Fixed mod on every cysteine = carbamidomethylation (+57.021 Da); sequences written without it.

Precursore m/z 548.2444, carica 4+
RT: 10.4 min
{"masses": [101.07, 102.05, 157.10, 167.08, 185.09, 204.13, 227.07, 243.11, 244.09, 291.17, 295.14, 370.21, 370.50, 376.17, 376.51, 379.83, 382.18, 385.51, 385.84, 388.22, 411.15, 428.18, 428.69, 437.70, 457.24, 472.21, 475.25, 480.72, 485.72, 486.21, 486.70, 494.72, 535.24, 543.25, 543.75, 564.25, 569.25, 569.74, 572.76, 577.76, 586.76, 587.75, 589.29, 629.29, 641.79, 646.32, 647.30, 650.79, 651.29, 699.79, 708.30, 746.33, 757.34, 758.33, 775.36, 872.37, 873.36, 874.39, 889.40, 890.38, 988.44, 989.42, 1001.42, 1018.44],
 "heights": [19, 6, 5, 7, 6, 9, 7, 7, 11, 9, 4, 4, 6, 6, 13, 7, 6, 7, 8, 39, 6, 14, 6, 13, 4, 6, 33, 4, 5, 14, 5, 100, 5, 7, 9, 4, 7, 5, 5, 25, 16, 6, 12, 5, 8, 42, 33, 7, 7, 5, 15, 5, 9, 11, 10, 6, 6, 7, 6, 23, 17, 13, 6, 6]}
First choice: GGQAHHGTQNPSQDQ(+0.98)GNSPSGK (50%); GGQAHHGTQNPSQDQGN(+0.98)SPSGK (45%)
Protein match: Semenogelin-2 (SEMG2, Q02383) | Location: 132-153 | Protein's organism: Homo sapiens
Fragment annotation for the first candidate: 101.07 (imm. Q); 157.10 (int PS-CO); 167.08 (int PS-H2O); 185.09 (int PS); 204.13 (y_2); 243.11 (b_3); 244.09 (int QD); 291.17 (y_3); 370.21 (y_4-H2O); 388.22 (y_4); 428.18 (int PSQD); 428.69 (b_9-H2O++); 437.70 (b_9++); 457.24 (y_5-H2O); 475.25 (y_5); 485.72 (b_10-H2O++); 486.21 (b_10-NH3++); 494.72 (b_10++); 543.25 (b_11++); 543.75 (precursor-H2O++++); 577.76 (b_12-H2O++); 586.76 (b_12++); 589.29 (y_6); 629.29 (y_7-NH3); 641.79 (b_13-H2O++); 646.32 (y_7); 650.79 (b_13++); 651.29 (b_13++ M+1); 699.79 (b_14-NH3++); 708.30 (b_14++); 746.33 (b_8); 757.34 (y_8-H2O); 758.33 (y_8-NH3); 775.36 (y_8); 872.37 (y_9-H2O); 873.36 (y_9-NH3); 874.39 (b_9); 890.38 (y_9); 988.44 (b_10); 1001.42 (y_10-NH3); 1018.44 (y_10)

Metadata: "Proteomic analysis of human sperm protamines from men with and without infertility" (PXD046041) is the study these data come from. Sample from Homo sapiens. Sample details: material: sperm; extract: acid-extracted protamines, gel bands of protamine 1 and 2. The digest was prepared with trypsin. The peptides were measured on Orbitrap Fusion Lumos.